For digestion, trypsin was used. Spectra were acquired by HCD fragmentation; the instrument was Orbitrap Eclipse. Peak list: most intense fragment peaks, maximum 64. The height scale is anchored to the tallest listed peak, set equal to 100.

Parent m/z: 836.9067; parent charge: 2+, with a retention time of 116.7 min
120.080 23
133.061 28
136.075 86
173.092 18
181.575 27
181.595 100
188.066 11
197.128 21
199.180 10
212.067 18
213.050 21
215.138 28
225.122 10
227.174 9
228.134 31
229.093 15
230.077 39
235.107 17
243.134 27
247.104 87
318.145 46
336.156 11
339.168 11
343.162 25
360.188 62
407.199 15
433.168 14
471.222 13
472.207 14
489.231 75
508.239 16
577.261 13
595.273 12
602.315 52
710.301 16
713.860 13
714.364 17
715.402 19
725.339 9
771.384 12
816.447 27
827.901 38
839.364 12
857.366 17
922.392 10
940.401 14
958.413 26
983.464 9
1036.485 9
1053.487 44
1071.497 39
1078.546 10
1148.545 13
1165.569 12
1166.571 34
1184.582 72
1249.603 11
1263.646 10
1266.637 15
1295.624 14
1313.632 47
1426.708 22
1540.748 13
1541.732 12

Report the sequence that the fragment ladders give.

In neutral form, the 2+ precursor at m/z 836.9067 has a mass of 1671.799 Da.

y ladder as read from the C-terminus, with water plus a proton (19.018) as the base:
y1 133.061: +114.043 = N
y2 247.104: +114.043 = N
y3 360.188: +113.084 = L/I
y4 489.231: +129.043 = E
y5 602.315: +113.084 = L/I
y6 715.402: +113.087 = L/I
y7 816.447: +101.045 = T
y9 1078.546: +262.099 = possibly D + F, or M + M
y10 1165.569: +87.023 = S
From the final y ion to the whole peptide (MH+): 507.24 = a gap that this step does not resolve

Start at 1.007 (a proton) and follow the b series from the N-terminus:
b2 173.092: +172.085 = possibly A + T
b3 336.156: +163.064 = Y
b4 407.199: +71.043 = A
b5 508.239: +101.040 = T
b6 595.273: +87.034 = S
b7 710.301: +115.028 = D
b8 857.366: +147.065 = F
b9 958.413: +101.047 = T
b10 1071.497: +113.084 = L/I
b11 1184.582: +113.085 = L/I
b12 1313.632: +129.050 = E
b13 1426.708: +113.076 = L/I
b14 1540.748: +114.040 = N
Step from the final b ion to the whole peptide (MH+ - H2O): 114.05 = N

From these steps alone: [gap 172.085]YATSDFTLLELNN. Leu and Ile weigh the same, so both are written L.

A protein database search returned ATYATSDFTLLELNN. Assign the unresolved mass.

AT accounts for the 172.085 gap (calc. 172.085).
Peptide mass: 1671.799 Da (calculated).

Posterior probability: 99%
Explained peaks: 120.080 = imm(F), 133.061 = y1, 136.075 = imm(Y), 173.092 = b2, 197.128 = int TL-H2O, 199.180 = int LL-CO, 215.138 = int TL, 225.122 = int LE-H2O, 227.174 = int LL, 228.134 = int LN, 229.093 = y2-H2O, 230.077 = y2-NH3, 235.107 = int YA, 243.134 = int LE, 247.104 = y2, 318.145 = b3-H2O, 336.156 = b3, 343.162 = y3-NH3, 360.188 = y3, 407.199 = b4, 471.222 = y4-H2O, 472.207 = y4-NH3, 489.231 = y4, 508.239 = b5, 577.261 = b6-H2O, 595.273 = b6, 602.315 = y5, 710.301 = b7, 715.402 = y6, 816.447 = y7, 827.901 = prec-H2O++, 839.364 = b8-H2O, 857.366 = b8, 940.401 = b9-H2O, 958.413 = b9, 1053.487 = b10-H2O, 1071.497 = b10, 1078.546 = y9, 1148.545 = y10-NH3, 1165.569 = y10, 1166.571 = b11-H2O, 1184.582 = b11, 1249.603 = y11-NH3, 1266.637 = y11, 1295.624 = b12-H2O, 1313.632 = b12, 1426.708 = b13, 1540.748 = b14